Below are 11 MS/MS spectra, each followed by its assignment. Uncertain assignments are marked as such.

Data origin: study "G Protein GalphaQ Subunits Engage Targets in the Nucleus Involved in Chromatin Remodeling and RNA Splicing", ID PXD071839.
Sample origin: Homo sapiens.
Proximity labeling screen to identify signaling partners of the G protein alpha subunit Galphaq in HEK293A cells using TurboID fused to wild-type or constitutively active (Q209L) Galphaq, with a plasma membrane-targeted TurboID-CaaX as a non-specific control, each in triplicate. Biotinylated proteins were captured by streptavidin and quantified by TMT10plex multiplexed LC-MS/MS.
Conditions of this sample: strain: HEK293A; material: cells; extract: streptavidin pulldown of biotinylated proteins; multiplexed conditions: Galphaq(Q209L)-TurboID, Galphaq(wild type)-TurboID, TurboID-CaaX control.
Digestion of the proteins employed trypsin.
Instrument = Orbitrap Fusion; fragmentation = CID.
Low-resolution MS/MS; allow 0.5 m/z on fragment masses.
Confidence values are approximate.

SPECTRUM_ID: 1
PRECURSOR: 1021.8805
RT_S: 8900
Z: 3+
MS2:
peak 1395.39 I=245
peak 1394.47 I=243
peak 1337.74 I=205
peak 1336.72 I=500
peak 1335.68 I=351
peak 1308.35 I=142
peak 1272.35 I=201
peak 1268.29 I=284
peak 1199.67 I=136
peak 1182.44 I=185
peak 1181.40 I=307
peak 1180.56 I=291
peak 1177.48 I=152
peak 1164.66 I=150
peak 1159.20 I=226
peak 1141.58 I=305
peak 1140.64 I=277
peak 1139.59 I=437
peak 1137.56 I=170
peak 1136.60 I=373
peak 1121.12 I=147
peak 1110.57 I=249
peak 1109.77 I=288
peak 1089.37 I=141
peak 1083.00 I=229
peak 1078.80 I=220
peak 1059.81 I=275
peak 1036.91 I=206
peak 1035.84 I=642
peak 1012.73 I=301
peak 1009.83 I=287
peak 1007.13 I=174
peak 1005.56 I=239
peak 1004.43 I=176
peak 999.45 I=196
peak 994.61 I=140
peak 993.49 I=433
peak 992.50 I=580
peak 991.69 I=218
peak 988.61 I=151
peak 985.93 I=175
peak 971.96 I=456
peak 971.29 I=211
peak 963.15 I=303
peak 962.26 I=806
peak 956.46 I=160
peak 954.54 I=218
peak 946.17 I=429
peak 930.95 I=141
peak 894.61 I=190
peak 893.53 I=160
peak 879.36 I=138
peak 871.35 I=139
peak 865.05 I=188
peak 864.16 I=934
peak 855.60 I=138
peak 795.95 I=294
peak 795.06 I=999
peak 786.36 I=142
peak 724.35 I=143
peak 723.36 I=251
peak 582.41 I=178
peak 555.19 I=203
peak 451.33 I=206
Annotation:
y1 +K[TMTpro]: 451.33
y12^2+: 864.16
y14^2+ +PV: 962.26
y15^2+ +F: 1035.84
y17^2+ +IV: 1141.58
b5: 893.53
b6 +V: 992.50
b7 +F: 1139.59
b14^2+: 946.17
b9 or y20^2+: 1335.68
b6 isotope: 993.49
b7 isotope: 1140.64
Possible peptides:
#1 [TMTpro]-SMEQIVFPVPGIC[Carbamidomethyl]QFLTEETK[TMTpro] at M+2 [0.35]

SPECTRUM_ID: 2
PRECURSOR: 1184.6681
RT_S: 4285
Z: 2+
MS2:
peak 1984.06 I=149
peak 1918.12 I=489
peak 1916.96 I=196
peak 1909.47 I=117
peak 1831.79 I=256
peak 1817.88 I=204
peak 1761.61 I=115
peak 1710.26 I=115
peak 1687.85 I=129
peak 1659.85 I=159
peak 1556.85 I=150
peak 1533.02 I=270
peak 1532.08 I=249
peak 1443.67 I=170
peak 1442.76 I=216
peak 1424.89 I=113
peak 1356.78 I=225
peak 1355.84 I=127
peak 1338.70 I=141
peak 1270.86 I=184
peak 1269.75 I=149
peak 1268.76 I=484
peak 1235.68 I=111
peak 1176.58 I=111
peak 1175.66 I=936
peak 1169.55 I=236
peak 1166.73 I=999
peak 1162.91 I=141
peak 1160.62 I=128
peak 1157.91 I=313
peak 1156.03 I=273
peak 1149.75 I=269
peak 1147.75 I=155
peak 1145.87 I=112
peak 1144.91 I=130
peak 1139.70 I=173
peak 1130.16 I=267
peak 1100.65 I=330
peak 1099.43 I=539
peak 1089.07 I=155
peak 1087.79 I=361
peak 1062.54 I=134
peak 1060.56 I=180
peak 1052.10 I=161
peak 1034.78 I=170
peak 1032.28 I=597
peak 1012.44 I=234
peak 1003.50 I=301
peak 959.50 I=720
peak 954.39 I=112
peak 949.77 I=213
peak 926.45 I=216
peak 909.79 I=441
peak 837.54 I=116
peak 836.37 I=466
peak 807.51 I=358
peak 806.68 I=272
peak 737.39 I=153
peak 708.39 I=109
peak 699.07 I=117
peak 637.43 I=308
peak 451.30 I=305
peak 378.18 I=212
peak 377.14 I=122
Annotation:
y1 +K[TMTpro]: 451.30
y3 +SV: 637.43
y8: 1012.44
y9 +S: 1099.43
y10 +K[TMTpro]: 1532.08
y12 +GV: 1687.85
y14 +SG: 1831.79
y16^2+ +SS: 1003.50
b6: 737.39
b7 +V: 836.37
b8 +K[TMTpro]: 1268.76
b9 +S: 1355.84
b10 +S: 1442.76
b12 +GG: 1556.85
b15 +SSS: 1817.88
b15^2+: 909.79
b16 +V: 1916.96
b9-NH3: 1338.70
b10-H2O: 1424.89
b7 isotope: 837.54
b8 isotope: 1269.75
b10 isotope: 1443.67
y10 isotope: 1533.02
Possible peptides:
#1 [TMTpro]-GSSSGGVK[TMTpro]SSGGSSSVK[TMTpro] at M+1 [0.99]
Calculated monoisotopic mass: 2366.3223 Da

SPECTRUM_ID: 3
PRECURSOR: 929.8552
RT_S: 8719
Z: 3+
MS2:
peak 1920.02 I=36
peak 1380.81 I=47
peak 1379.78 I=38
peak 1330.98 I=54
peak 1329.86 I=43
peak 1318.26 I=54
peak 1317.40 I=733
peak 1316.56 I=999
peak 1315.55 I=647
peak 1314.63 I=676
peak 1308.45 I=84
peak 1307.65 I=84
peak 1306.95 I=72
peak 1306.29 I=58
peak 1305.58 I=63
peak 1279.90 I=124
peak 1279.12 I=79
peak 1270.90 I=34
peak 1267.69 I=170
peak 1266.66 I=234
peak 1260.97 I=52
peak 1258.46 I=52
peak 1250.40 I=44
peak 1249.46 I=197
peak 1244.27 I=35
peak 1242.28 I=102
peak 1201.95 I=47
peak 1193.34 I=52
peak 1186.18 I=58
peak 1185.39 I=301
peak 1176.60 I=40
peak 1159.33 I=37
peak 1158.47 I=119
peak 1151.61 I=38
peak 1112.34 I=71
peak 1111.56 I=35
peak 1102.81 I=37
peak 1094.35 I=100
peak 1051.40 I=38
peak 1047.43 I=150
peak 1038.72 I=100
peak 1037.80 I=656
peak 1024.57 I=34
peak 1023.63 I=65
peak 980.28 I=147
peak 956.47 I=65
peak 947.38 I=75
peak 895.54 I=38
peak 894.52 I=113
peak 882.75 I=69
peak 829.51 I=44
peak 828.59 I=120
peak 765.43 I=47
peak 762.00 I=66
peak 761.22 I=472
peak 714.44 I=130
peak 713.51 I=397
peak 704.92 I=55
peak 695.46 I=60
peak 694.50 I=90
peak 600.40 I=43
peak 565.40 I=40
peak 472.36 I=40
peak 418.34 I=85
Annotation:
y4: 472.36
y5 +Q: 600.40
y6 +I: 713.51
y7 +D: 828.59
y10^2+ +LFK[TMTpro]: 761.22
y12^2+ +QD: 882.75
y13^2+ +E: 947.38
y15^2+ +AE: 1047.43
y16^2+ +E: 1111.56
y17^2+ +F: 1185.39
b1 +[TMTpro]-L: 418.34
b2 +F: 565.40
b3 +E: 694.50
b4 +A: 765.43
b5 +E: 894.52
b6 +E: 1023.63
b7 +Q: 1151.61
b8 +D: 1266.66
b9 +L: 1379.78
b11^2+ +FK[TMTpro]: 980.28
b12^2+ +D: 1037.80
b13^2+ +I: 1094.35
b14^2+ +Q: 1158.47
b15^2+ +S: 1201.95
b16^2+ +L: 1258.46
b17^2+ +P: 1306.95
y16-H2O^2+: 1102.81
b16-H2O^2+: 1249.46
y6 isotope: 714.44
y7 isotope: 829.51
b5 isotope: 895.54
b6 isotope: 1024.57
b8 isotope: 1267.69
Possible peptides:
#1 [TMTpro]-LFEAEEQDLFK[TMTpro]DIQSLPR at M+1 [0.90]
#2 [TMTpro]-LFEAEEQDLFK[TMTpro]DIQ[Deamidated]SLPR [0.05]
Calculated monoisotopic mass: 2785.5147 Da

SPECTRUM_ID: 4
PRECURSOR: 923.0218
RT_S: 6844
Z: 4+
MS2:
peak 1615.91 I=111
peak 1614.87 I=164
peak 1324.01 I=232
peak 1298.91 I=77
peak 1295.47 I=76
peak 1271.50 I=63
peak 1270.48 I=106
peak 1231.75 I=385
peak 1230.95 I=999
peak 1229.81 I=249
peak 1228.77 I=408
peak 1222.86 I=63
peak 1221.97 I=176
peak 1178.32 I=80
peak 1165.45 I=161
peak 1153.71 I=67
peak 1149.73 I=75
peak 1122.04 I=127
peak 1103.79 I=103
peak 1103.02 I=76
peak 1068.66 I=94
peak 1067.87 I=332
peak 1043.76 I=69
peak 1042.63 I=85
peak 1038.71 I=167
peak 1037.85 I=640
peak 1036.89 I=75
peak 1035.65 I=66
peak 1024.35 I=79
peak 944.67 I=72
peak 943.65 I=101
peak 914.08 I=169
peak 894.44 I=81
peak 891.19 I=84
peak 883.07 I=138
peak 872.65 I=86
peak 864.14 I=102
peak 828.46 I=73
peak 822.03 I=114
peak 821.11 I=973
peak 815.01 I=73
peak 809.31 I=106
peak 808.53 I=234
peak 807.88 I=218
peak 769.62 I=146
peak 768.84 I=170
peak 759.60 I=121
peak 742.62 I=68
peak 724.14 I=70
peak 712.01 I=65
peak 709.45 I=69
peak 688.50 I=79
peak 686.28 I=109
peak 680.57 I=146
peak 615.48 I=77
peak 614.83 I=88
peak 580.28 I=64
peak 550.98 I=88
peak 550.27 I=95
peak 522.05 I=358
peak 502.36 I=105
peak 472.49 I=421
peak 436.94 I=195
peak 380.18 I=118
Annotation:
y2 +EK[TMTpro]: 580.28
y3 +E: 709.45
y6 +PTQ: 1035.65
y8 +GG: 1149.73
y10^2+ +PI: 680.57
y11^2+ +S: 724.14
y13 +PA: 1614.87
y13^2+: 807.88
y14^2+ +K[TMTpro]: 1024.35
y15^2+ +S: 1067.87
y16^2+ +A: 1103.02
y17^2+ +T: 1153.71
y19^2+ +PG: 1230.95
y19^3+: 821.11
y20^2+ +E: 1295.47
y20^3+: 864.14
y21^2+ +G: 1324.01
y21^3+: 883.07
b4: 688.50
b6 +AL: 872.65
b6^2+: 436.94
b7 +A: 943.65
b7^2+: 472.49
b8 +V: 1042.63
b8^2+: 522.05
b10 +GE: 1228.77
b16^2+: 1037.85
b18^2+ +PA: 1122.04
b19^2+ +S: 1165.45
b21^2+ +PI: 1270.48
b22^2+ +G: 1298.91
b5 or y12^2+: 759.60
b7 isotope: 944.67
b8 isotope: 1043.76
b10 isotope: 1229.81
y13 isotope: 1615.91
Possible peptides:
#1 [TMTpro]-VAVNALAVGEPGTASK[TMTpro]PASPIGGPTQEEK[TMTpro] at M+1 [0.98]
Calculated monoisotopic mass: 3687.0665 Da

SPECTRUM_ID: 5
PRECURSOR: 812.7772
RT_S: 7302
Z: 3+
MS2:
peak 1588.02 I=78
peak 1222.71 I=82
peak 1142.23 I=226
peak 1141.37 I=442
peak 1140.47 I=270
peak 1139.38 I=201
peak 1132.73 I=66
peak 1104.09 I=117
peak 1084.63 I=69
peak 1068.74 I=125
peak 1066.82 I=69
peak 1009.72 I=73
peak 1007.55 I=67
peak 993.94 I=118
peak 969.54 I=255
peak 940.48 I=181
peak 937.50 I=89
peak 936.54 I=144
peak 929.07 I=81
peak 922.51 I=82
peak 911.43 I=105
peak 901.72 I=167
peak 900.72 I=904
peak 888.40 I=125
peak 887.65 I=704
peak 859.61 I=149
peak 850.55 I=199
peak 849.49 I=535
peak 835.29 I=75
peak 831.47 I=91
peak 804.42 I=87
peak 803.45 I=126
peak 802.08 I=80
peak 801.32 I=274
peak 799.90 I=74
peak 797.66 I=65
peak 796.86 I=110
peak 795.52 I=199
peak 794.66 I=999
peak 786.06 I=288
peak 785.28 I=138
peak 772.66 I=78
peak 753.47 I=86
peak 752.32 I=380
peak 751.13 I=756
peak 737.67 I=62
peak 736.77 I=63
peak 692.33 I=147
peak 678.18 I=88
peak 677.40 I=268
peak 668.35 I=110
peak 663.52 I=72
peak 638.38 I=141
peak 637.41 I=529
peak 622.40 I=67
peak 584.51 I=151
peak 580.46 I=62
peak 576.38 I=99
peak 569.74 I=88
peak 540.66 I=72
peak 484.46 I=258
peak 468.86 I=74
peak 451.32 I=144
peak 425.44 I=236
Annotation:
y1 +K[TMTpro]: 451.32
y2 +E: 580.46
y3 +G: 637.41
y5 +PN[Deamidated]: 849.49
y5^2+: 425.44
y6 +S: 936.54
y6^2+: 468.86
b3^2+ +[TMTpro]-DK[TMTpro]D: 484.46
b5^2+ +IS: 584.51
b6^2+ +W: 677.40
b7^2+ +F: 751.13
b8 +S: 1588.02
b8^2+: 794.66
b10^2+ +PN[Deamidated]: 900.72
b11^2+ +G: 929.07
b12^2+ +E: 993.94
y5-H2O: 831.47
y3 isotope: 638.38
y5 isotope: 850.55
y6 isotope: 937.50
Possible peptides:
#1 [TMTpro]-DK[TMTpro]DISWFSPN[Deamidated]GEK[TMTpro] [0.99]
Calculated monoisotopic mass: 2435.3154 Da

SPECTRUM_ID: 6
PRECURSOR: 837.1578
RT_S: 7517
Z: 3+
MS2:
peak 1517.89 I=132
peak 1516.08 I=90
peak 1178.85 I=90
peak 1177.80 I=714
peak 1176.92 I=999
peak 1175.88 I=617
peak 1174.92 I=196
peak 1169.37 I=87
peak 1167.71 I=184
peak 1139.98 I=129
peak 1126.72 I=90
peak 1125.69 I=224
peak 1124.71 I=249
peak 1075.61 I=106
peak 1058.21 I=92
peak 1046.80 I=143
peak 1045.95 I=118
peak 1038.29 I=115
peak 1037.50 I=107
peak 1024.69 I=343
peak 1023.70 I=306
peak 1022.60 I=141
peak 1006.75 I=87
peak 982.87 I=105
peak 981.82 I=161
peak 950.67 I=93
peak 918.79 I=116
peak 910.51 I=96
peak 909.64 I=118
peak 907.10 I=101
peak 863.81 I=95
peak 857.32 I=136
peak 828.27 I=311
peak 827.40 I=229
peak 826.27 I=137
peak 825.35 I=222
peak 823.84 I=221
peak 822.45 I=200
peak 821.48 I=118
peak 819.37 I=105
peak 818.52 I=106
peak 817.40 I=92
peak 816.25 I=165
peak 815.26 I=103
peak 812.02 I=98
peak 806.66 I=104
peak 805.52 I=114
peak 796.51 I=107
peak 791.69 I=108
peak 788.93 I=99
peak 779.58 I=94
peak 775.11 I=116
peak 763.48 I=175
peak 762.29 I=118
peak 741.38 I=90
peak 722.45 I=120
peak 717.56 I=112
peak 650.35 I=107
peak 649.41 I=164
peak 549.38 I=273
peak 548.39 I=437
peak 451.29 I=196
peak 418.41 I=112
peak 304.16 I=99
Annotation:
y1 +K[TMTpro]: 451.29
y3 +DR: 722.45
y6 +SLT: 1023.70
y10^2+: 717.56
y11^2+ +N[Deamidated]: 775.11
y12^2+ +S: 818.52
y14^2+ +SL: 918.79
y16^2+ +QQ: 1046.80
b1 +[TMTpro]-I: 418.41
y4-H2O: 805.52
Possible peptides:
#1 [TMTpro]-IQQSLSN[Deamidated]PLSISLTDRK[TMTpro] [0.60]
#2 [TMTpro]-IQQSLSNPLSISLTDRK[TMTpro] at M+1 [0.25]

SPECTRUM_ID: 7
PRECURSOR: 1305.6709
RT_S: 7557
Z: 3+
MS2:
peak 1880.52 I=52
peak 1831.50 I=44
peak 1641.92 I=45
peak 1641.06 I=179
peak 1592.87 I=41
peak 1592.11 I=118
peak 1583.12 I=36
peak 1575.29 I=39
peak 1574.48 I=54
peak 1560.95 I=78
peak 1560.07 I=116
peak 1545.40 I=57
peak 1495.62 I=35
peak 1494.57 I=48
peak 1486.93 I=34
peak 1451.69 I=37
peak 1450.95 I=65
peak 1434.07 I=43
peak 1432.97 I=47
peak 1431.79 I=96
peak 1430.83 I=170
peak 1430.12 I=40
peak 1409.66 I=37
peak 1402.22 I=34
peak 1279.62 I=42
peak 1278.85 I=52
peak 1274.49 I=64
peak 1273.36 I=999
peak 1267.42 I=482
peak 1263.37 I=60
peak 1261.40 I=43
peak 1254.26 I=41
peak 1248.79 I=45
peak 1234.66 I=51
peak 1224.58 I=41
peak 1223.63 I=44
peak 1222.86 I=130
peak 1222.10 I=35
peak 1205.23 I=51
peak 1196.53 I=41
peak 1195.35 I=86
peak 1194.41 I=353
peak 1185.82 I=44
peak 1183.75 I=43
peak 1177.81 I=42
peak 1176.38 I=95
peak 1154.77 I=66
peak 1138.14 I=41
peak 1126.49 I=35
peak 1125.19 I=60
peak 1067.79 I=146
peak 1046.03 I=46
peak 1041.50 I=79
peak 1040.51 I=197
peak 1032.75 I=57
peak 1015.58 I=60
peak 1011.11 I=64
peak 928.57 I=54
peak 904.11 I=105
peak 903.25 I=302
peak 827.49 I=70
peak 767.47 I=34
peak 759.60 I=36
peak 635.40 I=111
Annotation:
y5: 827.49
y8 +YED: 1234.66
y10 +PV: 1430.83
y19^2+: 1254.26
y23^2+: 1450.95
y27^2+: 1641.06
b3 +[TMTpro]-TQT: 635.40
b6 +PPV: 928.57
b7 +S: 1015.58
b9 +PA: 1183.75
b16^2+: 1011.11
b17^2+ +L: 1067.79
y19-H3PO4^2+: 1205.23
b20-H3PO4^2+: 1194.41
y27-H3PO4^2+ or y26^2+: 1592.11
precursor-H3PO4^3+: 1273.36
y10 isotope: 1431.79
Possible peptides:
#1 [TMTpro]-TQTPPVSPAPQPTEERLPSS[Phospho]PVYEDAASFK[TMTpro] [0.90]
#2 [TMTpro]-TQTPPVSPAPQPTEERLPS[Phospho]SPVYEDAASFK[TMTpro] [0.10]
Calculated monoisotopic mass: 3913.9636 Da

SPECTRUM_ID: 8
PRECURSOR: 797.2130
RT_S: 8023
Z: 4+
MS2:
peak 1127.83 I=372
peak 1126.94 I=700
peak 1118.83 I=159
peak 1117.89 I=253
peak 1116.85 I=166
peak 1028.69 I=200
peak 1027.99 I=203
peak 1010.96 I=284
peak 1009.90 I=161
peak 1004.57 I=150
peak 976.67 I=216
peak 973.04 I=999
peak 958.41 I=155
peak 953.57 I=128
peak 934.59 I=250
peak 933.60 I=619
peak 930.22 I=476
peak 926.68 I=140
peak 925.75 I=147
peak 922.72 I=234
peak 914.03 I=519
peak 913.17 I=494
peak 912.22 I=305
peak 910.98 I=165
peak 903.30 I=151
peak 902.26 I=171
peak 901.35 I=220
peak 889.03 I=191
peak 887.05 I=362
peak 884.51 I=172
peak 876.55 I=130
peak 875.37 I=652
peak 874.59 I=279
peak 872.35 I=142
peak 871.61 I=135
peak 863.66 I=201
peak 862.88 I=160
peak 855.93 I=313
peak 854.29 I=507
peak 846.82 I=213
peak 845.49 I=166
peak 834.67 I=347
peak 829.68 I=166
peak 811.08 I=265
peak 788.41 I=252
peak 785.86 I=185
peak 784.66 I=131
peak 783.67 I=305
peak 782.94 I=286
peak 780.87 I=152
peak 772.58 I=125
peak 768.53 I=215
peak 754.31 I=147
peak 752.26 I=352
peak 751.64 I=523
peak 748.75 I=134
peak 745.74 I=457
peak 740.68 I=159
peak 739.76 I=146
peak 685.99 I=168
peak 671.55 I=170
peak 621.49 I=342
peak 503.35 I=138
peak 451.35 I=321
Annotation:
y1 +K[TMTpro]: 451.35
y3 +GL: 621.49
y4 +F: 768.53
y14^2+: 854.29
y15^2+ +H: 922.72
y17^2+ +PI: 1027.99
y19^2+ +PT: 1126.94
y19^3+: 751.64
b2 +[TMTpro]-VV: 503.35
b4 +PA: 671.55
b5 +Y: 834.67
b6 +V: 933.60
b12^2+: 788.41
b24^3+: 912.22
b6 isotope: 934.59
Possible peptides:
#1 [TMTpro]-VVPAYVPTPIHPIFGGATHSAFGLK[TMTpro] at M+1 [0.99]
Calculated monoisotopic mass: 3183.8094 Da

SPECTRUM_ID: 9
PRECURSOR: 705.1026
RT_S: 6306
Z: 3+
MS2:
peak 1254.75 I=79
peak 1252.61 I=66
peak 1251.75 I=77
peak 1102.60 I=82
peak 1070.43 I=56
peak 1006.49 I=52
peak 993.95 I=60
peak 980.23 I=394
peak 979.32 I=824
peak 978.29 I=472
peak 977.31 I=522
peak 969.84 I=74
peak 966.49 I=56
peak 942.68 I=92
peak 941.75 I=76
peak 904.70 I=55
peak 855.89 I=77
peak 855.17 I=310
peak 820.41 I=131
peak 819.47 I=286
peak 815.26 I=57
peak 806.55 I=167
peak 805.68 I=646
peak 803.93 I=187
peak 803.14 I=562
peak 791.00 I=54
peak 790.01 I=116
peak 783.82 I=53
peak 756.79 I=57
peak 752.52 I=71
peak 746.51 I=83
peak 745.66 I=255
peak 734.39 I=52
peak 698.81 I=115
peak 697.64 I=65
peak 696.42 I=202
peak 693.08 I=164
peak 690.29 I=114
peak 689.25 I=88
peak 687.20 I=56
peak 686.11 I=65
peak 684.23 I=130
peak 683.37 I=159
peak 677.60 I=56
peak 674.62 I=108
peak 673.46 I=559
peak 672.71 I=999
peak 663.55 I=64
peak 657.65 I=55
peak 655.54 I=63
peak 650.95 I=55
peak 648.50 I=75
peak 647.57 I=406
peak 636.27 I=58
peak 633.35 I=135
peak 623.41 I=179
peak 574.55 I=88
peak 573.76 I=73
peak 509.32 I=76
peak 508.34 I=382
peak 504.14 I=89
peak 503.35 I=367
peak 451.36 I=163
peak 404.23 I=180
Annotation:
y1 +K[TMTpro]: 451.36
y2 +G: 508.34
y3 +D: 623.41
y5 +PV: 819.47
y6 +F: 966.49
y10^2+: 805.68
y11^2+ +V: 855.17
b1 +[TMTpro]-V: 404.23
b2 +V: 503.35
b7^2+: 647.57
b9^2+ +PV: 745.66
b10^2+ +D: 803.14
b5-H2O or b8^2+: 696.42
precursor-H2O^3+: 698.81
y2 isotope: 509.32
y5 isotope: 820.41
Possible peptides:
#1 [TMTpro]-VVPGGK[TMTpro]FPVDGK[TMTpro] at M+1 [0.99]
Calculated monoisotopic mass: 2111.2924 Da

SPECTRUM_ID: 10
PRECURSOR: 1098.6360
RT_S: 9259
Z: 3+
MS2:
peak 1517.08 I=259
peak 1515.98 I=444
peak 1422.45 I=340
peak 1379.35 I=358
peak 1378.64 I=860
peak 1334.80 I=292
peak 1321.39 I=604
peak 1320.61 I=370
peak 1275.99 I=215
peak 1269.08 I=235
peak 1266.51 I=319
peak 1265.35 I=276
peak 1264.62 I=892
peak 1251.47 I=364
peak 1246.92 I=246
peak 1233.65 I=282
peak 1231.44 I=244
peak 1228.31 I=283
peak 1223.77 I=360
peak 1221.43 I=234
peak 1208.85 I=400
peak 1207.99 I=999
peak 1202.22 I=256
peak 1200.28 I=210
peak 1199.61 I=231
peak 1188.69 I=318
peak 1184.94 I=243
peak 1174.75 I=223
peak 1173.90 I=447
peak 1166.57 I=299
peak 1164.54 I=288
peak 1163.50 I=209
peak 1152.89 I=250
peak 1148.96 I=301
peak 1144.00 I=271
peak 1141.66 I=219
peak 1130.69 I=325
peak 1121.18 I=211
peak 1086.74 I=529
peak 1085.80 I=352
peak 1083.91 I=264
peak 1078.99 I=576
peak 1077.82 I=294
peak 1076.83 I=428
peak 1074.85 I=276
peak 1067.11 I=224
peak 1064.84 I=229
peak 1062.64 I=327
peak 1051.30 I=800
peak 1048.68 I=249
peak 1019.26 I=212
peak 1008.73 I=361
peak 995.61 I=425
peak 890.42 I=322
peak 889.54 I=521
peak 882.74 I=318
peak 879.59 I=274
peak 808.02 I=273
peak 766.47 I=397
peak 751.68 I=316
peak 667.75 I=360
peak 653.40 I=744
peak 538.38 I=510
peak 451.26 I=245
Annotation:
y1 +K[TMTpro]: 451.26
y2 +S: 538.38
y3 +D: 653.40
y4 +L: 766.47
y5 +L: 879.59
y6 +E: 1008.73
y11: 1515.98
b10^2+: 751.68
b11^2+ +L: 808.02
b12^2+ +Y: 889.54
b15^2+ +PLI: 1051.30
b16^2+ +A: 1086.74
b18^2+ +LE: 1207.99
b19^2+ +L: 1264.62
b20^2+ +L: 1320.61
b21^2+ +D: 1378.64
y16-H2O^2+: 1064.84
y11 isotope: 1517.08
Possible peptides:
#1 [TMTpro]-TYSLLHQWPALYPLIALELLDSK[TMTpro] at M+1 [0.70]
#2 [TMTpro]-TYSLLHQ[Deamidated]WPALYPLIALELLDSK[TMTpro] [0.30]

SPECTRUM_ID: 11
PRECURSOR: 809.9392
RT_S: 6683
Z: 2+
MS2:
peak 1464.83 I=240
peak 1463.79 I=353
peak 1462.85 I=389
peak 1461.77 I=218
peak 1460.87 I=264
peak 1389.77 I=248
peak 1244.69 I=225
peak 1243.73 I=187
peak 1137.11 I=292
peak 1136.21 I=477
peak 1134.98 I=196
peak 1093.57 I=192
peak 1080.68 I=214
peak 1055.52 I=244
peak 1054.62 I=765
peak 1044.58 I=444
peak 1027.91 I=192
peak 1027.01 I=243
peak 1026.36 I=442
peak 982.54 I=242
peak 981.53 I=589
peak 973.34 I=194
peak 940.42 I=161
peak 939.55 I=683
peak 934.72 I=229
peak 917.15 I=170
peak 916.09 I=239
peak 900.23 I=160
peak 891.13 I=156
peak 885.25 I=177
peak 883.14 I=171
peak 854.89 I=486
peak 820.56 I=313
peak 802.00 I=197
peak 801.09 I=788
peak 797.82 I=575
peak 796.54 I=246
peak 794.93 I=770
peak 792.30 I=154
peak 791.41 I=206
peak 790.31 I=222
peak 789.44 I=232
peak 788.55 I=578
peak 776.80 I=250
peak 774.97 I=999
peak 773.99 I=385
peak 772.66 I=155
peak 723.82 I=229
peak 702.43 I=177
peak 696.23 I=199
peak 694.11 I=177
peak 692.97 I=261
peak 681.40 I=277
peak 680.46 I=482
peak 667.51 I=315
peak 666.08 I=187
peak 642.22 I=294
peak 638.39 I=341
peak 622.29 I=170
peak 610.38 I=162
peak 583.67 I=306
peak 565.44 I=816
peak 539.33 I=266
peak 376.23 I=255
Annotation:
y2 +NK[TMTpro]: 565.44
y3 +N[Deamidated]: 680.46
y5 +WD: 981.53
y6 +V: 1080.68
y7 +Y: 1243.73
y7^2+: 622.29
b1 +[TMTpro]-A: 376.23
b2 +Y: 539.33
b3 +V: 638.39
b5 +WD: 939.55
b6 +N[Deamidated]: 1054.62
a3: 610.38
a4: 796.54
precursor-H2O^2+: 801.09
y3 isotope: 681.40
b5 isotope: 940.42
y5 isotope: 982.54
b6 isotope: 1055.52
Possible peptides:
#1 [TMTpro]-AYVWDN[Deamidated]NK[TMTpro] [0.99]
Calculated monoisotopic mass: 1617.8648 Da